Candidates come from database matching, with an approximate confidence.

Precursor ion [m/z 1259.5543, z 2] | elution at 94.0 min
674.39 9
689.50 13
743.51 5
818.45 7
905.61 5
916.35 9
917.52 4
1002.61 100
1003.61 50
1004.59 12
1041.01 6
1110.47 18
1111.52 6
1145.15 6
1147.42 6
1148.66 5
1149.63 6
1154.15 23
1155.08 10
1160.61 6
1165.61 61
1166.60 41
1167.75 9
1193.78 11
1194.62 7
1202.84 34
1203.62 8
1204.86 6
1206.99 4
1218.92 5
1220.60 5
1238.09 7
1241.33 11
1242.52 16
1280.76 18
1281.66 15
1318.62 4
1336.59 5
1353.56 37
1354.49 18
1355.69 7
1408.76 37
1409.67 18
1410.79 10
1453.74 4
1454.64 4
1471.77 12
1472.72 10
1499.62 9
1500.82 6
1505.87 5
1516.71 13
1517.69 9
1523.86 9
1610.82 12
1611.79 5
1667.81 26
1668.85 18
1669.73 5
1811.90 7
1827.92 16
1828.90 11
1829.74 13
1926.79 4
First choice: (cam)-GPPEGPVC(cam)GSDGADYPSEC(cam)QLLR
Confidence: 0.80
Fragment annotation: b7-NH3 674.39, y5 689.50, y6 818.45, y7 905.61, y8 1002.61, y8 M+1 1003.61, y19^2+ 1041.01, b11 1110.47, b11 M+1 1111.52, y21-H2O^2+ 1145.15, b12-H2O 1149.63, y21^2+ 1154.15, y9 1165.61, y9 M+1 1166.60, y22-H2O^2+ 1193.78, y22^2+ 1202.84, b13-H2O 1220.60, y10 1280.76, y10 M+1 1281.66, b14-NH3 1336.59, b14 1353.56, b14 M+1 1354.49, y12 1408.76, y12 M+1 1409.67, y13-H2O 1505.87, b15 1516.71, b15 M+1 1517.69, y13 1523.86, y14 1610.82, y14 M+1 1611.79, y15 1667.81, y15 M+1 1668.85, b18-H2O 1811.90, y16 1827.92, y16 M+1 1828.90, y17 1926.79

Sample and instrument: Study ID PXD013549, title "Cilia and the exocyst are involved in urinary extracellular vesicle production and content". This sample is of Canis lupus familiaris origin. Sample details: strain: MDCK; material: extracellular vesicles from conditioned medium; medium: MEM with 5% exosome-depleted FBS; extract: ultracentrifugation pellet, tryptic digest. Proteins were cut into peptides with trypsin. The mass spectrometer was LTQ Orbitrap Elite. MS2 resolution: low (0.5 m/z tolerance).